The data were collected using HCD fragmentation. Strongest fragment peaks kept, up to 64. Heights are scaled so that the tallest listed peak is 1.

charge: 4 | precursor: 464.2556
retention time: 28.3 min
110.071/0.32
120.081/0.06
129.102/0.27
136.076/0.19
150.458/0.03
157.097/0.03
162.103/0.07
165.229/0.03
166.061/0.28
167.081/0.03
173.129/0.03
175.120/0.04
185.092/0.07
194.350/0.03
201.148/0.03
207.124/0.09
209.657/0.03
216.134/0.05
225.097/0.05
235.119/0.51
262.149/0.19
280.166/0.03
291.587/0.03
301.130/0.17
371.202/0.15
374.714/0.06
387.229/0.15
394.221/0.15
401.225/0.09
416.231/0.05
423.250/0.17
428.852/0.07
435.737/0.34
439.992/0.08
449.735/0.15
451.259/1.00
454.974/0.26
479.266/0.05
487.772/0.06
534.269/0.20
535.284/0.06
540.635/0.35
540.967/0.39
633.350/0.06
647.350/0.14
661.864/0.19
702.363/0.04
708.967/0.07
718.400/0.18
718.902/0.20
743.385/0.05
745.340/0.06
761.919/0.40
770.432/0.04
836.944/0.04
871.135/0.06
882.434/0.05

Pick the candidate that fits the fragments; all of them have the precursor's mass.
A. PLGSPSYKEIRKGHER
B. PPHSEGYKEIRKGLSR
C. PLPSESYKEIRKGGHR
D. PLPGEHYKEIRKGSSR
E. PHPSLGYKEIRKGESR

Choice E, PHPSLGYKEIRKGESR. Count of matched b and y ions: 1 for A, 5 for B, 1 for C, 2 for D and 11 for E.

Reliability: firm
Labelled peaks:
mz,ion
175.120,y(1)
262.149,y(2)
423.250,y(7)++
487.772,y(8)++
633.350,y(10)++
661.864,y(11)++
718.400,y(12)++
479.266,y(12)+++
761.919,y(13)++
540.635,y(14)+++
439.992,y(15)++++
235.119,b(2)
207.124,a(2)
110.071,imm H
136.076,imm Y
540.967,y(14)+++ 13C
718.902,y(12)++ 13C